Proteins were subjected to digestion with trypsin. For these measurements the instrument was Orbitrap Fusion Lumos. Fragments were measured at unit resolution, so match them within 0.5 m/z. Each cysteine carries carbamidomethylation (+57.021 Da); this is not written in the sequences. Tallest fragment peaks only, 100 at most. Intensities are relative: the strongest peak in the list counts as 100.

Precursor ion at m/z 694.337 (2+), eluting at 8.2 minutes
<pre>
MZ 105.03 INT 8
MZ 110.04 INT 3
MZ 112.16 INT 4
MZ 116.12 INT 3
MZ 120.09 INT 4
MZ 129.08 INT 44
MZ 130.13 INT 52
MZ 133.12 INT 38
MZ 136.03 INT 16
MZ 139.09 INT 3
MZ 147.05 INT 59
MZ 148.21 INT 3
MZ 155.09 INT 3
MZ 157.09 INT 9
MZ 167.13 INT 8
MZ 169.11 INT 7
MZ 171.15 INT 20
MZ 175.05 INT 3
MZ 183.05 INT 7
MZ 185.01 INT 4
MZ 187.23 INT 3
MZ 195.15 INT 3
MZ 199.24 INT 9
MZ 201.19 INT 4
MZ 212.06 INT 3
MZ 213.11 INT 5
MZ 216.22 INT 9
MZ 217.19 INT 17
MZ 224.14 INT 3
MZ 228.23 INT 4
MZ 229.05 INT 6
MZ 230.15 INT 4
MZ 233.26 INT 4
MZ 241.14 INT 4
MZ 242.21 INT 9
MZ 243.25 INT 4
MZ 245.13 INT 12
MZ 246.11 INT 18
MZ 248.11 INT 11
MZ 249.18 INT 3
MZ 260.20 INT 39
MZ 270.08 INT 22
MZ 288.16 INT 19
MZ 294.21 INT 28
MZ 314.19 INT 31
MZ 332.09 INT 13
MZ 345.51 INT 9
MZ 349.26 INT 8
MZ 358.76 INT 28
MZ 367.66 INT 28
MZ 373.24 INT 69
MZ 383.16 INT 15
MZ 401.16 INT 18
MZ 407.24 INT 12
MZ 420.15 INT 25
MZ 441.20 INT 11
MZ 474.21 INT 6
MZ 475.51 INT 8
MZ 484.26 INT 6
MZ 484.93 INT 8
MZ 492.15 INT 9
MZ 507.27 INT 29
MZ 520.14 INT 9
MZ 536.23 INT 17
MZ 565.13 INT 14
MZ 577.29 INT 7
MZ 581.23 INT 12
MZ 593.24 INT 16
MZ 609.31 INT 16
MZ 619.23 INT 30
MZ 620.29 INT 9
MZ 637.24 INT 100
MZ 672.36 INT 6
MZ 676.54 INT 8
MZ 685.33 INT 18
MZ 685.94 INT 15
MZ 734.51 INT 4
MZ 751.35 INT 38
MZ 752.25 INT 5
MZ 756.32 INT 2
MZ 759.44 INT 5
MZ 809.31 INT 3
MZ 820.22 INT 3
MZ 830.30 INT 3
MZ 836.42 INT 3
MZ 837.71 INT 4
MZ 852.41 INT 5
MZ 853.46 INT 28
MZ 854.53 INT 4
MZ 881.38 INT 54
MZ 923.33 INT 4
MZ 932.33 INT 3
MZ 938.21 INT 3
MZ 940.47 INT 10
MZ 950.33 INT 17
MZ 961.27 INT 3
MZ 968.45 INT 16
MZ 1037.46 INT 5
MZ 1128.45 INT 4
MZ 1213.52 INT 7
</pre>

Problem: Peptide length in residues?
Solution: Its length is 11 residues.

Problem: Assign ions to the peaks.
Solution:
mz,ion
147.05,y1
260.20,y2
420.15,y3
507.27,y4
751.35,y6
852.41,y7
373.24,b3
536.23,b4
637.24,b5
881.38,b7
441.20,b7++
968.45,b8
1128.45,b9
242.21,y2-H2O
241.14,b2-NH3
619.23,b5-H2O
950.33,b8-H2O
129.08,a1
609.31,a5
940.47,a8
685.33,precursor-H2O++
120.09,imm F
136.03,imm Y
752.25,y6 isotope

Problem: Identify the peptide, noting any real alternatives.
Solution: RTDYTPFSCLK
Match confidence: 99%
Runners-up: none in contention

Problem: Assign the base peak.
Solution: m/z 637.24 is assigned as b5, that is, the first 5 residues (RTDYT), charge 1+.

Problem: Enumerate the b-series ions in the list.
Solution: b3, b4, b5, b7, b8 and b9.

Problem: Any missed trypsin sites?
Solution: 1 missed, following R1.

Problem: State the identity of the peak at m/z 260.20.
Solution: m/z 260.20 is y2: the last 2 residues (LK), charge 1+.